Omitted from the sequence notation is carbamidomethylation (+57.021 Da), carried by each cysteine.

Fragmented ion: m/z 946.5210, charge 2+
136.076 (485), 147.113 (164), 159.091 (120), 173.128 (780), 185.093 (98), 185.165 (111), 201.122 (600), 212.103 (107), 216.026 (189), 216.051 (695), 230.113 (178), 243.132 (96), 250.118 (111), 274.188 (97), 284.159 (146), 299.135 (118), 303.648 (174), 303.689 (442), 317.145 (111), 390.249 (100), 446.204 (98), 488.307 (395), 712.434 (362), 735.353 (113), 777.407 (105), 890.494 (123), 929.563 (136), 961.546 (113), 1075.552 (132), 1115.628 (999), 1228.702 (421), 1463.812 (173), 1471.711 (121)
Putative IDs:
1. SITQSFIGEITNIVLEK (prob. 0.90)
Modified residues: none | Molecular formula: C85H142N20O28 | Error: -1.5 ppm | Matched intensity: 53% | Bond coverage: 6 of 16 | Species: Streptococcus mutans | Neutral mass: 1891.027 Da
Ions assigned: 147.113 is y1 | 173.128 is a2 | 201.122 is b2 | 212.103 is int. TQ-H2O | 230.113 is int. TQ | 243.132 is int. EI | 284.159 is b3-H2O | 299.135 is int. TQS-H2O | 317.145 is int. TQS | 488.307 is y4 | 777.407 is b7 | 929.563 is y8 | 1115.628 is y10 | 1228.702 is y11

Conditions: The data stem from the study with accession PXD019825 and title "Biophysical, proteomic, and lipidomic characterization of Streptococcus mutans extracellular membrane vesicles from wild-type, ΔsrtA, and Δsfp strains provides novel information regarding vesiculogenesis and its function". Organism(s): Streptococcus mutans serotype C. Sample conditions: material: cytoplasmic membrane; medium: Terleckyj defined medium; genotype: wild type. Digestion of the proteins employed trypsin. The instrument was Q Exactive HF.